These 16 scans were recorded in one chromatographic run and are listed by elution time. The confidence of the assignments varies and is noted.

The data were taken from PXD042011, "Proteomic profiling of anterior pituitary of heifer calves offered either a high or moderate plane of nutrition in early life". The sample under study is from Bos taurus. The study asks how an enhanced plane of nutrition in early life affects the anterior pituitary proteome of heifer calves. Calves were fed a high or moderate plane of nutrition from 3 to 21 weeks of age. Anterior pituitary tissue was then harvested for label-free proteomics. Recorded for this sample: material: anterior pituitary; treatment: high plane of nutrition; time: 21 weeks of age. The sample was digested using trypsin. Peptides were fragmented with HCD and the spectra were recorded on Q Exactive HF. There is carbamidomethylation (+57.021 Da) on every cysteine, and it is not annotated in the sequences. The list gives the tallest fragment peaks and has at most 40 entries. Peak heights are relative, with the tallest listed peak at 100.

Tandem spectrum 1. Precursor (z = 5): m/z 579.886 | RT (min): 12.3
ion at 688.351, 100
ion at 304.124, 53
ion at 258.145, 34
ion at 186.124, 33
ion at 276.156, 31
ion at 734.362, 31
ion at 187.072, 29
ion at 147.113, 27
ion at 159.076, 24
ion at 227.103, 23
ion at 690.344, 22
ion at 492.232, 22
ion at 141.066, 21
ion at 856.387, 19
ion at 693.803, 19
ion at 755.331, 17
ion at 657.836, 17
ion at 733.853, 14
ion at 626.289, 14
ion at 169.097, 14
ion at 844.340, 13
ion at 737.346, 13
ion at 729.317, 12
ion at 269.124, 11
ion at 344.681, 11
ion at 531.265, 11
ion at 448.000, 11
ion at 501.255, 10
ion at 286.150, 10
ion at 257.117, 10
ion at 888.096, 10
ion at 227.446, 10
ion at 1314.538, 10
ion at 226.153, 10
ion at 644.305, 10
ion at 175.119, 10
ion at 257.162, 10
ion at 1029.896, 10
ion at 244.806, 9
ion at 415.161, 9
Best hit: ERPENETKPKEENPESQGKPVSEEK (confidence 90%)
PTMs: none; Theoretical neutral mass: 2894.3894 Da; Backbone bonds with an ion: 10 of 24; Source protein: Transcription elongation factor A protein-like 4 (TCEAL4, A0AAA9TRF8); Residues: 160-184; Taxon: Bos taurus; Order not fixed by the main ion series: E1-R2, P3-N5, K8-E12, P14-K19, P20-V21, S22-E23
Peak annotations:
mz,ion
147.113,y1
186.124,internal-GK
227.103,internal-PE
258.145,y2-H2O
269.124,b2-NH3
276.156,y2
286.150,b2
344.681,y6^2
492.232,y4
626.289,b5
657.836,y12^2
688.351,y6
734.362,b12^2
755.331,b6
856.387,b7

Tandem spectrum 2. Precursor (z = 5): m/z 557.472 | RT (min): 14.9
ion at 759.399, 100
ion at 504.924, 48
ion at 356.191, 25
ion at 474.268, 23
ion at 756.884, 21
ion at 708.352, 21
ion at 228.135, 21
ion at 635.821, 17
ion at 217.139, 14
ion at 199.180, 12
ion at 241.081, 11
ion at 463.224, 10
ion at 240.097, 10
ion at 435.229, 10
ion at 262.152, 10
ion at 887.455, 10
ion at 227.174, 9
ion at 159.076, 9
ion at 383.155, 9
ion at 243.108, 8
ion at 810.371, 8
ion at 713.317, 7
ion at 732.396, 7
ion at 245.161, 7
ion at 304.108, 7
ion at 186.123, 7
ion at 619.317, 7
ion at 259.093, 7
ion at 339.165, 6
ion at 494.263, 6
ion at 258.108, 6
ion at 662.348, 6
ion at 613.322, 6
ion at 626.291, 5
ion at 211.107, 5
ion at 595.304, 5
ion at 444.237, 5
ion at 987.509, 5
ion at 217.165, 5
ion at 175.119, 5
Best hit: ILEQEEEEEQAGKPGEPNKKEESR (confidence 90%)
PTMs: none; Theoretical neutral mass: 2782.3257 Da; Backbone bonds with an ion: 7 of 23; Source protein: Serrate RNA effector molecule homolog (SRRT, A4IFB1); Residues: 267-290; Taxon: Bos taurus; Order not fixed by the main ion series: E3-E5, E9-K13, P14-E16, P17-E22
Peak annotations:
mz,ion
175.119,y1
199.180,a2
227.174,b2
262.152,y2
494.263,y8^2
595.304,y16^3
613.322,b5
635.821,y11^2
759.399,y6-NH3
987.509,y8

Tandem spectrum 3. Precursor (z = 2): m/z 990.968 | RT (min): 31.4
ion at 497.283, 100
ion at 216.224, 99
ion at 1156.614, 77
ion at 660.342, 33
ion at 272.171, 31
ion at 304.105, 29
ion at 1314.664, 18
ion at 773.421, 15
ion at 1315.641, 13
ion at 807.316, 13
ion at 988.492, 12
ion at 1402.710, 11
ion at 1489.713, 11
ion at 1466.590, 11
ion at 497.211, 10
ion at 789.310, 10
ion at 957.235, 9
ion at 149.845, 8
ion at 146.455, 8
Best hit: SGSSSSSSGTPASQLYPQPR (confidence 90%)
PTMs: none; Theoretical neutral mass: 1979.9185 Da; Backbone bonds with an ion: 6 of 19; Source protein: Kinesin-like protein (KIF3B, F1N020); Residues: 719-738; Taxon: Bos taurus; Order not fixed by the main ion series: S1-S8, G9-T10, P11-Q14, P17-Q18, P19-R20
Peak annotations:
mz,ion
272.171,y2
497.283,y4
660.342,y5
773.421,y6
807.316,b10-H2O
1156.614,y10
1314.664,y12

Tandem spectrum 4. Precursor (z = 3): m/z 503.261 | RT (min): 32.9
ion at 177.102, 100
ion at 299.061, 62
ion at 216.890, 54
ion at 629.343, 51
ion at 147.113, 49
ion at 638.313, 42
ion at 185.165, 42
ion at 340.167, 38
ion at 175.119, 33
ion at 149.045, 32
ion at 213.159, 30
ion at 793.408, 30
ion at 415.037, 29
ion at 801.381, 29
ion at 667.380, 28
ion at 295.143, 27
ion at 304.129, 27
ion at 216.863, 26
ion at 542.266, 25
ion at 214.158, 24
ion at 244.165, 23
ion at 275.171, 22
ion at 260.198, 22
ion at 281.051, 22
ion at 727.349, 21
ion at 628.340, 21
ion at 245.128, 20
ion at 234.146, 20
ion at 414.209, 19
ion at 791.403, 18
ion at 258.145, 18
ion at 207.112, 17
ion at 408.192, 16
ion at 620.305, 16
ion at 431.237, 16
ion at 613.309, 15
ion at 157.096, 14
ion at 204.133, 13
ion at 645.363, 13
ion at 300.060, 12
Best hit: RQEQANNPFYIK (confidence 99%)
PTMs: none; Theoretical neutral mass: 1506.7579 Da; Backbone bonds with an ion: 7 of 11; Order not fixed by the main ion series: R1-E3, P8-Y10
Peak annotations:
mz,ion
147.113,y1
260.198,y2
414.209,b3
542.266,b4
613.309,b5
667.380,y5
727.349,b6

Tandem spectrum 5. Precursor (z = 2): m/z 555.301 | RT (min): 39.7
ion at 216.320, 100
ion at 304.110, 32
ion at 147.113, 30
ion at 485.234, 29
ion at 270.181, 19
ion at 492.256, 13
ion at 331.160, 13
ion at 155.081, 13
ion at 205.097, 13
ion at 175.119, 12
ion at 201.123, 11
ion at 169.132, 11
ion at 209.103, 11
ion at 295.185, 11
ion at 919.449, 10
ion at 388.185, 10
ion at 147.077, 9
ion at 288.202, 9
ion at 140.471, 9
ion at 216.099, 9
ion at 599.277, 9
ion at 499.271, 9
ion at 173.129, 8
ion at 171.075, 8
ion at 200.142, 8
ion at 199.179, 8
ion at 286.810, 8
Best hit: GVLLQNPGPSQ (confidence 99%)
PTMs: none; Theoretical neutral mass: 1108.5877 Da; Backbone bonds with an ion: 6 of 10; Source protein: Large ribosomal subunit protein mL52 (MRPL52, P0C2B7); Residues: 114-124; Taxon: Bos taurus; Order not fixed by the main ion series: G1-L3, L4-Q5, P9-S10
Peak annotations:
mz,ion
147.077,y1
216.099,y2-H2O
270.181,b3
331.160,y3
388.185,y4
485.234,y5
599.277,y6

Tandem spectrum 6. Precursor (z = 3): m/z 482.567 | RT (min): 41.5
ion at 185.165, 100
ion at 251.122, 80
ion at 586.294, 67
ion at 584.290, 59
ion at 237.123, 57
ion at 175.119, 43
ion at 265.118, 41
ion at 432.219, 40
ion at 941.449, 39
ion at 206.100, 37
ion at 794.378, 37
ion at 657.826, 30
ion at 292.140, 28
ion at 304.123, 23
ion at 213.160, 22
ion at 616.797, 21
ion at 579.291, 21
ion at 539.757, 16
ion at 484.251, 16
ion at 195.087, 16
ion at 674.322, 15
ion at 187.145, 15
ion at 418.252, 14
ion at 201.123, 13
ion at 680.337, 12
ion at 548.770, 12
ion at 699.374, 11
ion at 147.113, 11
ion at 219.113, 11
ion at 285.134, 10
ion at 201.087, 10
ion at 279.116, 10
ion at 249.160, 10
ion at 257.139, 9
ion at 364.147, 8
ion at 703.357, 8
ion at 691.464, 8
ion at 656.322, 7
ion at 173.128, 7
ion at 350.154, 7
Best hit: MFAEYLASDSRR (confidence 99%)
PTMs: none; Theoretical neutral mass: 1444.6769 Da; Backbone bonds with an ion: 6 of 11; Source protein: Coatomer subunit epsilon (COPE, Q28104); Residues: 86-97; Taxon: Bos taurus; Order not fixed by the main ion series: Y5-D9, S10-R11
Peak annotations:
mz,ion
175.119,y1
251.122,a2
279.116,b2
350.154,b3
364.147,internal-AEY
418.252,y3
484.251,y8^2
548.770,y9^2
584.290,y10^2
657.826,y11^2
674.322,y6-NH3

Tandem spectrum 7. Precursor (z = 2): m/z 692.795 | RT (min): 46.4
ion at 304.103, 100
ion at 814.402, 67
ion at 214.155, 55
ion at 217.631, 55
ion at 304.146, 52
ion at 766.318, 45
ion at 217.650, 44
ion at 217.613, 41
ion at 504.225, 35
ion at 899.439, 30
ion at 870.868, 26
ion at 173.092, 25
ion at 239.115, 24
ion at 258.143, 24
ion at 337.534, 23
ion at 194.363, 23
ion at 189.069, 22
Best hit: THHQSACLDCR (confidence 60%)
Peak annotations:
mz,ion
239.115,b2
504.225,b4

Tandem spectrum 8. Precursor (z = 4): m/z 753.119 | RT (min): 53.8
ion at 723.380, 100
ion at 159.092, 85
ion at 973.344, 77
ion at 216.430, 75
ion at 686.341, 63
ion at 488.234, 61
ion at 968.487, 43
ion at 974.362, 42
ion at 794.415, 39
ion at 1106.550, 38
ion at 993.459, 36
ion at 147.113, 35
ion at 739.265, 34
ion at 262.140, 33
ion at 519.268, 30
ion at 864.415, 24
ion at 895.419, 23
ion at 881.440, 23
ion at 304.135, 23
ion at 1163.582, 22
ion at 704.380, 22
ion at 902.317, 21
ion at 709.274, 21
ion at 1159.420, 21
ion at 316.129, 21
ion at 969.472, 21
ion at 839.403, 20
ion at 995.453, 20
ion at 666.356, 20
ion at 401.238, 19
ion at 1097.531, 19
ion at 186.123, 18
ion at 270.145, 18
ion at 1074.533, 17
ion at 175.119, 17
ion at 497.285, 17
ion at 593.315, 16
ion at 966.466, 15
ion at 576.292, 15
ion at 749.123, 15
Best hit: RYAQGKGFITMALNSCHTSSLPTPEDK (confidence 90%)
PTMs: only the fixed ones; Theoretical neutral mass: 3008.4484 Da; Backbone bonds with an ion: 8 of 26; Order not fixed by the main ion series: R1-Q4, G7-H17, T18-L21, P22-T23, P24-E25
Peak annotations:
mz,ion
147.113,y1
262.140,y2
304.135,internal-TMA
488.234,y4
519.268,b4
576.292,b5
686.341,y6
704.380,b6
968.487,b17^2
1074.533,y10
1097.531,b20-NH3^2

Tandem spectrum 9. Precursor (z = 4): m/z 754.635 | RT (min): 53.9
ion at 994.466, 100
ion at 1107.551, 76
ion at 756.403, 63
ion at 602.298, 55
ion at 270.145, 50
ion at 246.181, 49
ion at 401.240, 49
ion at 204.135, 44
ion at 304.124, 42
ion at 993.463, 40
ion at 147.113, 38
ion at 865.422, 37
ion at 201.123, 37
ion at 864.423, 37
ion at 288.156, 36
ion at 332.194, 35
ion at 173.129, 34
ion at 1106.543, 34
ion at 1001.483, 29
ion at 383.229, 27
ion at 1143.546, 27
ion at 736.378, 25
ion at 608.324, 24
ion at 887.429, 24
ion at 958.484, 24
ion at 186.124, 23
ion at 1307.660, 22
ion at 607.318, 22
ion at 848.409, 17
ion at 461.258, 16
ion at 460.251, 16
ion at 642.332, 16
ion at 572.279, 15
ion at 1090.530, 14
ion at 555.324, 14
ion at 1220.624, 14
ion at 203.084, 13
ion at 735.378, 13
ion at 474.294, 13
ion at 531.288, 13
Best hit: DRVALSNMNVIDRKPYPDDENVVEVK (confidence 90%)
PTMs: none; Theoretical neutral mass: 3014.5131 Da; Backbone bonds with an ion: 10 of 25; Source protein: Aminopeptidase (NPEPPS, E1BP91); Residues: 211-236; Taxon: Bos taurus; Order not fixed by the main ion series: D1-L5, S6-N7, D12-Y16, P17-V22, V23-E24
Peak annotations:
mz,ion
147.113,y1
246.181,y2
474.294,y4
555.324,b5
572.279,y10^2
607.318,b11^2
756.403,b7
887.429,b8
958.484,y16^2
1001.483,b9
1143.546,y10
Probably mixed in: ISSLLEEQFQQGK, charge 2, m/z 753.89; its peaks: b2 201.123, y2 204.135, b3 288.156, y3 332.194, b4 401.240, y4 460.251, y6 735.378, y7 864.423, y8 993.463, y9 1106.543

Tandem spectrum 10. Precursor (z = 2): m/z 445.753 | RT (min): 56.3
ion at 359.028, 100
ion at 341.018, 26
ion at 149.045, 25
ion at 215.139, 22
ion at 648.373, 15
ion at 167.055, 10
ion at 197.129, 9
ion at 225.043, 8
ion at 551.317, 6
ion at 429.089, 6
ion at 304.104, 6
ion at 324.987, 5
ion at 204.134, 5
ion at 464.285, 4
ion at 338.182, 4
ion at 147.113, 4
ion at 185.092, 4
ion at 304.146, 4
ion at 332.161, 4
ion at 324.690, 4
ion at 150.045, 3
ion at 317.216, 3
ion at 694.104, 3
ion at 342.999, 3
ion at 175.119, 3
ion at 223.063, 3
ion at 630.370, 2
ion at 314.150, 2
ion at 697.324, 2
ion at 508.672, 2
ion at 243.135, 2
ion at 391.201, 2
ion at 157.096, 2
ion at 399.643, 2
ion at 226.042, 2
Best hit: ELPSFLGK (confidence 99%)
PTMs: none; Theoretical neutral mass: 889.4909 Da; Backbone bonds with an ion: 6 of 7; Order not fixed by the main ion series: E1-L2
Peak annotations:
mz,ion
147.113,y1
204.134,y2
215.139,a2
243.135,b2
314.150,internal-PSF-H2O
317.216,y3
324.690,y6^2
332.161,internal-PSF
464.285,y4
551.317,y5
648.373,y6

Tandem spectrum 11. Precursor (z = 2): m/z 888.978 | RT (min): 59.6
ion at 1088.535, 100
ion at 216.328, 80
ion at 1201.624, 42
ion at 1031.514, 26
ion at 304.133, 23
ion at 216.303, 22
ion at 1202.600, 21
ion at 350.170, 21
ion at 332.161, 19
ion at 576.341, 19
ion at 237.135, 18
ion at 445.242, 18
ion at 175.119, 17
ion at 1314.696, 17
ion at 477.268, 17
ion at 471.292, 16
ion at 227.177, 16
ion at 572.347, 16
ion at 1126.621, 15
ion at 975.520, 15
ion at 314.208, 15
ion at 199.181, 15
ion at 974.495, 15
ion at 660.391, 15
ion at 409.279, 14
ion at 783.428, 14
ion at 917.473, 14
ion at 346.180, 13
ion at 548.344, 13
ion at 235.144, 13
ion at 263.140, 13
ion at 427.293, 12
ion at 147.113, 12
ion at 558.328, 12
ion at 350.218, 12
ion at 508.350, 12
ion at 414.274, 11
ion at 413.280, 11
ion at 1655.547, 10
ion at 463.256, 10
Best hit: VYSLLLGGGGGGSSTGPAVK (confidence 99%)
PTMs: none; Theoretical neutral mass: 1775.9418 Da; Backbone bonds with an ion: 12 of 19; Source protein: Constitutive coactivator of peroxisome proliferator-activated receptor gamma (FAM120B, A6QNT4); Residues: 450-469; Taxon: Bos taurus; Order not fixed by the main ion series: V1-Y2, G10-S14, P17-V19
Peak annotations:
mz,ion
147.113,y1
199.181,internal-LL-CO
227.177,internal-LL
235.144,a2
263.140,b2
314.208,internal-SLL
332.161,b3-H2O
350.170,b3
414.274,y4
427.293,internal-SLLL
445.242,b4-H2O
463.256,b4
471.292,y5
477.268,internal-YSLL
548.344,a5
558.328,b5-H2O
572.347,y6
576.341,b5
917.473,y11
974.495,y12
1031.514,y13
1088.535,y14
1201.624,y15
1314.696,y16

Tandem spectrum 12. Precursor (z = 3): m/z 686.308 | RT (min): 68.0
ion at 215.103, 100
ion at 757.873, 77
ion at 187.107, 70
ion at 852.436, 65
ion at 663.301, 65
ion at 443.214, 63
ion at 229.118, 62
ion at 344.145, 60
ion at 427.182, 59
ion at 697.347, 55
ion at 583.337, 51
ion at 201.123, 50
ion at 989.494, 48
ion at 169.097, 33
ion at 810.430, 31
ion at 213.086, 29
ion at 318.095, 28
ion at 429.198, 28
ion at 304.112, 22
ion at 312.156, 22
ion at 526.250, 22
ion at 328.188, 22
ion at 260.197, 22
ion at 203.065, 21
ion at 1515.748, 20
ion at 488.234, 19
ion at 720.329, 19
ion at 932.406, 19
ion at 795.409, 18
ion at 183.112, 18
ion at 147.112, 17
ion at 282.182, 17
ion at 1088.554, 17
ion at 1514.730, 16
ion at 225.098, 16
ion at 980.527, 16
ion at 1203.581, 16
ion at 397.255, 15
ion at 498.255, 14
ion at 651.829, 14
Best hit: LDDNFEVNFGKDPMEMR (confidence 60%)
Peak annotations:
mz,ion
201.123,a2
229.118,b2
344.145,b3
663.301,y5

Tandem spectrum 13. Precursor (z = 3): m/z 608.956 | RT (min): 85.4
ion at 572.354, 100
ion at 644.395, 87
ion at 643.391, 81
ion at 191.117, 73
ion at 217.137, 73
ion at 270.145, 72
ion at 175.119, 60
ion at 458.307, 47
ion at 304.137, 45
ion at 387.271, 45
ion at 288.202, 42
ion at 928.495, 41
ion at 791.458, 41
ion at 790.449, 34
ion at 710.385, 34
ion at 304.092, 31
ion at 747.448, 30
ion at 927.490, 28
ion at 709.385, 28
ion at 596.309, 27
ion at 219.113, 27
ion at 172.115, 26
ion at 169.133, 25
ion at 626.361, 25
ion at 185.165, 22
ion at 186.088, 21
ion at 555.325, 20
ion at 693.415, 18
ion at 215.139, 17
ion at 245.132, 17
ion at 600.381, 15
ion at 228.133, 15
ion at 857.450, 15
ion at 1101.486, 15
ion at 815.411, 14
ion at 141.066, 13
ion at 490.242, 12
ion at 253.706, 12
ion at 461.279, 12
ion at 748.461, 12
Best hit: MLQTLHDYFWWER (confidence 90%)
PTMs: none; Theoretical neutral mass: 1823.8454 Da; Backbone bonds with an ion: 4 of 12; Source protein: Ceramide synthase 2 (CERS2, Q3ZBF8); Residues: 1-13; Taxon: Bos taurus; Order not fixed by the main ion series: M1-L2, Q3-H6, D7-W10, W11-E12
Peak annotations:
mz,ion
175.119,y1
217.137,a2
245.132,b2
490.242,y3
1101.486,y7

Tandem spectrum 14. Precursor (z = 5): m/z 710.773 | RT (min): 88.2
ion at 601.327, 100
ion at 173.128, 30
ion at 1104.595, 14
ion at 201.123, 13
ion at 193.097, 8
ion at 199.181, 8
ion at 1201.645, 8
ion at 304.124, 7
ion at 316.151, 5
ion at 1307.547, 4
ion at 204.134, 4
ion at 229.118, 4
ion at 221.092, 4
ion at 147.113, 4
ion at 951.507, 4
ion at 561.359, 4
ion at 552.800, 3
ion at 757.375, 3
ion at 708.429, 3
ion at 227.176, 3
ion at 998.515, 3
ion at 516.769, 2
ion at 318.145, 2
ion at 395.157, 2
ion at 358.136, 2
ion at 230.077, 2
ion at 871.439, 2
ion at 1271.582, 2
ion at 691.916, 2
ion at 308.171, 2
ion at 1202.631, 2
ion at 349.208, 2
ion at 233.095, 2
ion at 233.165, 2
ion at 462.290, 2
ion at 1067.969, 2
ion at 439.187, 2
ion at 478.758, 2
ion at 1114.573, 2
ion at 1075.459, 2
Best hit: DNQVVQLHPSTVLDHKPEWVLYNEFVLTTK (confidence 90%)
PTMs: none; Theoretical neutral mass: 3548.8304 Da; Backbone bonds with an ion: 9 of 29; Source protein: ATP-dependent RNA helicase DHX15 (DHX15, A5D7D9); Residues: 715-744; Taxon: Bos taurus; Order not fixed by the main ion series: D1-N2, V4-L21, N23-E24
Peak annotations:
mz,ion
147.113,y1
230.077,b2
349.208,y3
358.136,b3
439.187,b4-H2O
462.290,y4
561.359,y5
708.429,y6
951.507,y8
1114.573,y9

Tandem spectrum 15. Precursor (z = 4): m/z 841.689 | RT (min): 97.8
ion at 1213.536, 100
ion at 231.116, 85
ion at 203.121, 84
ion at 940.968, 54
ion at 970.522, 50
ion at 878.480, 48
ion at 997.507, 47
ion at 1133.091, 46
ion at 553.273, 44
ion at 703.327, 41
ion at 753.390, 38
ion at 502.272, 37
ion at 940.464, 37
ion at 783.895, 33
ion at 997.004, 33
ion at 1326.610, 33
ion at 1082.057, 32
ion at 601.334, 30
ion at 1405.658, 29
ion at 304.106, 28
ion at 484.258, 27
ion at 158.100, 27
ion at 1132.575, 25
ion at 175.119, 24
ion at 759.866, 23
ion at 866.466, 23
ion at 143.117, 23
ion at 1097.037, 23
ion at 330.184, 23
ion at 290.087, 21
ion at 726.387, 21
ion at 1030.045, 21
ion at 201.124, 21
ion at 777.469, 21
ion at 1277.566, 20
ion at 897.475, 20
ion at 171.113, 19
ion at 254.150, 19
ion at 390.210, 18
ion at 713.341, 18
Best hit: MVVTAVGINSQTGIIFTLLGAGGEEEEKKDEK (confidence 90%)
PTMs: none; Theoretical neutral mass: 3362.7279 Da; Backbone bonds with an ion: 11 of 31; Order not fixed by the main ion series: M1-V2, T4-A5, G7-Q11, G13-I14, F16-L18, G20-A21, G22-K32
Peak annotations:
mz,ion
203.121,a2
231.116,b2
330.184,b3
484.258,b5-H2O
502.272,b5
601.334,b6
703.327,y13^2
759.866,y14^2
940.464,y17^2
940.968,y17^2 isotope
997.004,y18^2
997.507,y18^2 isotope
1082.057,y20^2
1132.575,y21^2
1277.566,y11
1405.658,y13

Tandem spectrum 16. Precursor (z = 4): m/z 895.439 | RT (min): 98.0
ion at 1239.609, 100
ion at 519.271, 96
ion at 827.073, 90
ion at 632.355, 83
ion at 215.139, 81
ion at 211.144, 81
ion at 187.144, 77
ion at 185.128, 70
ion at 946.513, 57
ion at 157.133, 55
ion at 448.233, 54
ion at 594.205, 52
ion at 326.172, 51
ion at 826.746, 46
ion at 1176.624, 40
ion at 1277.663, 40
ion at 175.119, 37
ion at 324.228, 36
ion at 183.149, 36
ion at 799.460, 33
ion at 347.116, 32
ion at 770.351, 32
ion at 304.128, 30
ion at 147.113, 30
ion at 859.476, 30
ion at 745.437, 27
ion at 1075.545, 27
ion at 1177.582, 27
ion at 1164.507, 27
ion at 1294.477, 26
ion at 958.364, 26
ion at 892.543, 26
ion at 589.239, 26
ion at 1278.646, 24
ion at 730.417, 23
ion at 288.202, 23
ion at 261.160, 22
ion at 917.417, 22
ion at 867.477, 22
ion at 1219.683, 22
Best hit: AIFSDEDPLLPPAMGEHMVNESAIFHGWVLQK (confidence 60%)
Peak annotations:
mz,ion
147.113,y1
157.133,a2
185.128,b2
324.228,internal-PLL
326.172,internal-DPL
730.417,y6
826.746,y22^3
827.073,y22^3 isotope
867.477,y7
1239.609,y22^2
1277.663,b12-H2O